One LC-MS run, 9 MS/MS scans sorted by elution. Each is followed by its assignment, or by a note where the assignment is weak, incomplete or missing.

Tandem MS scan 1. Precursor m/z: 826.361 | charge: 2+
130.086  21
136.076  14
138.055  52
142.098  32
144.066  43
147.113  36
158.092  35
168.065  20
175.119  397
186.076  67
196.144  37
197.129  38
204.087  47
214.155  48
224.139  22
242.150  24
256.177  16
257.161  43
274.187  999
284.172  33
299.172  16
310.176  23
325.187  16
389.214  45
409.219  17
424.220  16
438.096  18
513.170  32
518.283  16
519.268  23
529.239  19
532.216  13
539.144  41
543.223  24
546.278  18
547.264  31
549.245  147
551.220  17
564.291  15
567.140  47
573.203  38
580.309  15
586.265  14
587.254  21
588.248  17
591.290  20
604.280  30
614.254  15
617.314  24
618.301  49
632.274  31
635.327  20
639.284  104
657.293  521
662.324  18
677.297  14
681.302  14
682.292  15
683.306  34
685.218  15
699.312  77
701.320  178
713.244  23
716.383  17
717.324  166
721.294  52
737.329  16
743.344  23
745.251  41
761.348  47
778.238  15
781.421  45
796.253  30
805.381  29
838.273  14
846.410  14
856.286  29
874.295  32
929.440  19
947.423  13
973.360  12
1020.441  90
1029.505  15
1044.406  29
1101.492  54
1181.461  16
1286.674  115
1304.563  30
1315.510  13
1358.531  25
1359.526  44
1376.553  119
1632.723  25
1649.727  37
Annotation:
mz,ion
175.119,y1 +R
274.187,y2 +V
389.214,y3 +D
549.245,y4 +C[+57.0215]
721.294,y6 +GD
874.295,y7 +E[+23.9581]
973.360,y8 +V
1044.406,y9 +A
1181.461,y10 +H
242.150,b2 +QL
158.092,y1-NH3
256.177,y2-H2O
257.161,y2-NH3
532.216,y4-NH3
856.286,y7-H2O
224.139,b2-H2O
325.187,b3-H2O
591.290,b5-NH3
662.324,b6-NH3
214.155,a2
Possible identities:
1. QLTQHAVEGDC[+57.0215]DVR plus an aluminium ion in place of three protons (+23.958 Da), site not determined, probability 0.90

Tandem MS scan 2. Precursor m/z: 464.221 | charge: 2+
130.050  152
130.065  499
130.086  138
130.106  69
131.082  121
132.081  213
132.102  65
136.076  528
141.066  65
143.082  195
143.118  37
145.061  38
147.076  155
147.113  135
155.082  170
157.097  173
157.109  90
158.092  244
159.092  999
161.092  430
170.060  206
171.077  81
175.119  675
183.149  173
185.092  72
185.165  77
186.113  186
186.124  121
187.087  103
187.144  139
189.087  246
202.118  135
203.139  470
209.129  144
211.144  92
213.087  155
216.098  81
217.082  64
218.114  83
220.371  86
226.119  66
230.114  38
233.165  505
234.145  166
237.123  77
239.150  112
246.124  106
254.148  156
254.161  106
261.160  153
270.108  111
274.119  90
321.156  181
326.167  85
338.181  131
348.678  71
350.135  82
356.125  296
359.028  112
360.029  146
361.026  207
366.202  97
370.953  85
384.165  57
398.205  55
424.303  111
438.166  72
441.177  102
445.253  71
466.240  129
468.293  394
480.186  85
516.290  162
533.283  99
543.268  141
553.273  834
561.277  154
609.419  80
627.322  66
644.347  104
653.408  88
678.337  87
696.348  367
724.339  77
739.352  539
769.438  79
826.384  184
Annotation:
mz,ion
175.119,y1 +R
338.181,y2 +Y
466.240,y3 +Q
553.273,y4 +S
739.352,y5 +W
826.384,y6 +S
189.087,b2 +TS
157.109,y1-H2O
158.092,y1-NH3
321.156,y2-NH3
171.077,b2-H2O
161.092,a2
136.076,imm. Y
159.092,imm. W
Possible identities:
1. TSWSQYR, probability 0.99

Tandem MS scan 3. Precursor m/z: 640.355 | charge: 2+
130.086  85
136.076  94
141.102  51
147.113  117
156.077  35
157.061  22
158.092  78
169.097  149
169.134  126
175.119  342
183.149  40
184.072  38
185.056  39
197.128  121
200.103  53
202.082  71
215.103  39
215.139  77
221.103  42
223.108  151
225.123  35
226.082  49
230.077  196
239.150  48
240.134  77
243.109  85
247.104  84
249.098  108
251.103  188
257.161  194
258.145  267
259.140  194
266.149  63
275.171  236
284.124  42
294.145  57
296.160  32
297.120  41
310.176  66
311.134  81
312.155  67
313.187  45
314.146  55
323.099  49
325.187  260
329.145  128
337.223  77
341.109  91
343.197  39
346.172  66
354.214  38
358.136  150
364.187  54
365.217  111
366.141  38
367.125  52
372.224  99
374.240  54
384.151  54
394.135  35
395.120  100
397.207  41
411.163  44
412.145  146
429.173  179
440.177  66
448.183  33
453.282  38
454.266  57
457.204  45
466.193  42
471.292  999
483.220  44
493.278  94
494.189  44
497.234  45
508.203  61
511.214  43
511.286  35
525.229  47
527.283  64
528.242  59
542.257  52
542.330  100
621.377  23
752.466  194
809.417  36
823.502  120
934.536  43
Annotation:
mz,ion
147.113,y1 +K
275.171,y2 +Q
374.240,y3 +V
471.292,y4 +P
542.330,y5 +A
752.466,y7 +LP
823.502,y8 +A
215.103,b2 +VN[+0.9840]
329.145,b3 +N
457.204,b4 +Q
528.242,b5 +A
809.417,b8 +LPA
130.086,y1-NH3
257.161,y2-H2O
258.145,y2-NH3
453.282,y4-H2O
454.266,y4-NH3
934.536,y9-NH3
311.134,b3-H2O
440.177,b4-NH3
511.214,b5-NH3
266.149,internal PAP
313.187,internal QAL
314.146,internal NQA
325.187,internal PVQ
358.136,internal N[+0.9840]NQ
365.217,internal PAPV
429.173,internal N[+0.9840]NQA
493.278,internal PAPVQ
Possible identities:
1. VN[+0.9840]NQALPAPVQK, probability 0.98

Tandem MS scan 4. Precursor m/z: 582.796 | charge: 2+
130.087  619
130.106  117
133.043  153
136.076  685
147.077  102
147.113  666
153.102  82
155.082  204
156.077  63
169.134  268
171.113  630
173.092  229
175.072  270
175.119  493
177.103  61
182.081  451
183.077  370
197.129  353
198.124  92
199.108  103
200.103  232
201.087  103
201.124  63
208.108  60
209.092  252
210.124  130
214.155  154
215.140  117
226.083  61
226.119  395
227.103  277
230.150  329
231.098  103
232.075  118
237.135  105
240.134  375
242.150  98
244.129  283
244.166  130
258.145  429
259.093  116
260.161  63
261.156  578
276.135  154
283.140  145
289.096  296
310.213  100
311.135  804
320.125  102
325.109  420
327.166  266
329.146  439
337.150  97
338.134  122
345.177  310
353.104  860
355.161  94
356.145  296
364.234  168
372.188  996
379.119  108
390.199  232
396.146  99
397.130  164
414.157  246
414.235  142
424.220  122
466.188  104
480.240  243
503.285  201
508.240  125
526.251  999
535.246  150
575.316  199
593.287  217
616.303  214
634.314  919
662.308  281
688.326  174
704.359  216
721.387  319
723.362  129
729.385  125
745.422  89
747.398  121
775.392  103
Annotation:
mz,ion
147.113,y1 +K
261.156,y2 +N
390.199,y3 +E
503.285,y4 +I
353.104,b3 +E[+23.9581]AQ
466.188,b4 +L
662.308,b6 +PV
775.392,b7 +I
130.087,y1-NH3
244.129,y2-NH3
372.188,y3-H2O
325.109,a3
634.314,a6
747.398,a7
310.213,internal LPV
Possible identities:
1. EAQLPVIENK + an aluminium ion in place of three protons (+23.958 Da) (site open), probability 0.90

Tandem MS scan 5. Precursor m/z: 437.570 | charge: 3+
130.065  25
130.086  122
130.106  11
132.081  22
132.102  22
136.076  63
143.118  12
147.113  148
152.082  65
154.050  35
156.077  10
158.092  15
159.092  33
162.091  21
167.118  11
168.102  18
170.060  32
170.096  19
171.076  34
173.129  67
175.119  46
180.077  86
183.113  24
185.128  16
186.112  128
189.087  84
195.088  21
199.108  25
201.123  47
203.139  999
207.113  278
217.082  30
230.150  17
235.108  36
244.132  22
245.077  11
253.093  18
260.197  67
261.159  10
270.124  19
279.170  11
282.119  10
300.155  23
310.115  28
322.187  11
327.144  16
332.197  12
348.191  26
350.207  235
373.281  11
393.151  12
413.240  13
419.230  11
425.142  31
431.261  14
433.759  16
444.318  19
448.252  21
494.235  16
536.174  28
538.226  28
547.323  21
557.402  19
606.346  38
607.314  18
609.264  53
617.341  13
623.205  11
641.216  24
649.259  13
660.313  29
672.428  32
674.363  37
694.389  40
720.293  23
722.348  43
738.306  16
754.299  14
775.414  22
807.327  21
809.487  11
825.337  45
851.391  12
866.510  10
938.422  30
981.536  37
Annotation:
mz,ion
147.113,y1 +K
260.197,y2 +I
373.281,y3 +L
444.318,y4 +A
557.402,y5 +I
672.428,y6 +D
809.487,y7 +H
866.510,y8 +G
433.759,y8 2+
981.536,y9 +N[+0.9840]
201.123,b2 +IS
754.299,b7
938.422,b9 +IA
130.086,y1-NH3
183.113,b2-H2O
173.129,a2
Possible identities:
1. ISEN[+0.9840]GHDIALIK, probability 0.99

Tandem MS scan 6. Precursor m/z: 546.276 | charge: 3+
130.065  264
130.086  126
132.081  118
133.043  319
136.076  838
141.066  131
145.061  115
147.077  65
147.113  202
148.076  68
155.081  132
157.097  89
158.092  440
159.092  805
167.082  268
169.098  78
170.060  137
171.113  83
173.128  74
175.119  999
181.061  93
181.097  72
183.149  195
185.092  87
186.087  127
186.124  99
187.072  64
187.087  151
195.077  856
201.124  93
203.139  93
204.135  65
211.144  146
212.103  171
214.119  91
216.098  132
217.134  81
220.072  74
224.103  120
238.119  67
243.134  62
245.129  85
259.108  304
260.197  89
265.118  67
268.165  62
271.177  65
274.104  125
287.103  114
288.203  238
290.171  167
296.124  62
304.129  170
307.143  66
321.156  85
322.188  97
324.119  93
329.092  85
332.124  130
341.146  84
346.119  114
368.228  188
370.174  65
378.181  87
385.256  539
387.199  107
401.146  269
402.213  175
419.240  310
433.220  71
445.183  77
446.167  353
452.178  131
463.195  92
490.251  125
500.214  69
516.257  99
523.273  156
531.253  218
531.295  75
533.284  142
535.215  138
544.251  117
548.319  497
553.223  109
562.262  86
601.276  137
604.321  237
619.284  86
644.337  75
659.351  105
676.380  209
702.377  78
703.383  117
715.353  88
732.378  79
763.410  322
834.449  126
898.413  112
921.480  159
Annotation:
mz,ion
175.119,y1 +R
288.203,y2 +L
385.256,y3 +P
548.319,y4 +Y
676.380,y5 +Q
763.410,y6 +S
834.449,y7 +A
921.480,y8 +S
186.087,b1 +[+57.0215]-Q
463.195,b3 +YN
562.262,b4 +V
619.284,b5 +G
271.177,y2-NH3
368.228,y3-NH3
531.295,y4-NH3
659.351,y5-NH3
332.124,b2-NH3
445.183,b3-H2O
446.167,b3-NH3
544.251,b4-H2O
601.276,b5-H2O
158.092,a1
321.156,a2
136.076,imm. Y
Possible identities:
1. [+57.0215]-QYNVGPSASQYPLR, probability 0.85
2. something unlisted, probability 0.15

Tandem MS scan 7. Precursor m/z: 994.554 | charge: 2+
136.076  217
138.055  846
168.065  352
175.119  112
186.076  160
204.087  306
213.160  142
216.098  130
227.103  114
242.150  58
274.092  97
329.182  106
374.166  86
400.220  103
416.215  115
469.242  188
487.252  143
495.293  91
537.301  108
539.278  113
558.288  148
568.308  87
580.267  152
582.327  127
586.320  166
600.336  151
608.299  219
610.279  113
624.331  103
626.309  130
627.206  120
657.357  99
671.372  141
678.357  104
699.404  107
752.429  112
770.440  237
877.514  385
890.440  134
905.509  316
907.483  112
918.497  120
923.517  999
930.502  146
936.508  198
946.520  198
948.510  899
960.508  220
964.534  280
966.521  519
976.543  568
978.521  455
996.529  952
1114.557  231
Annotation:
mz,ion
175.119,y1 +R
936.508,y18 2+
242.150,b2 +LQ
329.182,b3 +S
678.357,b14 2+
Possible identities:
1. LQSRPAAPPAPGPDQLTLR as its M+3 isotope, probability 0.75
2. something unlisted, probability 0.25

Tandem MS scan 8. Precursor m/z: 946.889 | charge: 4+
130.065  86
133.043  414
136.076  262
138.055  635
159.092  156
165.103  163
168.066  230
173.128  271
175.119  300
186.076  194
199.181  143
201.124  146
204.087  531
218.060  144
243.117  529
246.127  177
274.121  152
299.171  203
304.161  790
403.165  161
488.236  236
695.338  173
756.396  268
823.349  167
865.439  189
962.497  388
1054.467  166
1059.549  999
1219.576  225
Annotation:
mz,ion
175.119,y1 +R
304.161,y2 +E
695.338,y5 +YLD
865.439,y7 +GL
962.497,y8 +P
1059.549,y9 +P
1219.576,y10 +C[+57.0215]
823.349,b7
173.128,internal SL-CO
201.124,internal SL
218.060,internal GC[+57.0215]
246.127,internal C[+57.0215]L-CO
274.121,internal C[+57.0215]L
403.165,internal C[+57.0215]LE
133.043,imm. C(cam)
136.076,imm. Y
Possible identities:
1. TC[+57.0215]HSLSHPDEEC[+57.0215]DEVC[+57.0215]LEGC[+57.0215]FC[+57.0215]PPGLYLDER as its M+3 isotope, probability 0.90

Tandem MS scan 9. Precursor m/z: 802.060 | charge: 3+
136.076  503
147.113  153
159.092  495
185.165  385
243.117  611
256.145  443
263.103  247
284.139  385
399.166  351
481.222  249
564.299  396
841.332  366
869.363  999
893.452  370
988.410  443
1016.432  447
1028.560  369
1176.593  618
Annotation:
mz,ion
147.113,y1 +K
564.299,y5
893.452,y8 +DTL
1176.593,y10 +PW
481.222,b4
869.363,b7 +LC[+57.0215]D
1016.432,b8 +F
256.145,internal PW-CO
263.103,internal DF
284.139,internal PW
399.166,internal PWD
159.092,imm. W
Possible identities:
1. M[+15.9949]HIT[-18.0106]LC[+57.0215]DFIVPWDTLSTTQK, probability 0.20
2. M[+15.9949]HITLC[+57.0215]D[-18.0106]FIVPWDTLSTTQK, probability 0.15
3. something unlisted, probability 0.65

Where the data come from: The sample is from Equus caballus. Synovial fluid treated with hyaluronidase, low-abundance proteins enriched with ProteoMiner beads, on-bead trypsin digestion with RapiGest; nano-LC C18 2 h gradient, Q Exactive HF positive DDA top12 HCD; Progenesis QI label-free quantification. Conditions of this sample: material: synovial fluid; health: osteochondrosis; extract: ProteoMiner low-abundance protein enrichment, on-bead tryptic digest. Enzymatic digestion was performed using trypsin.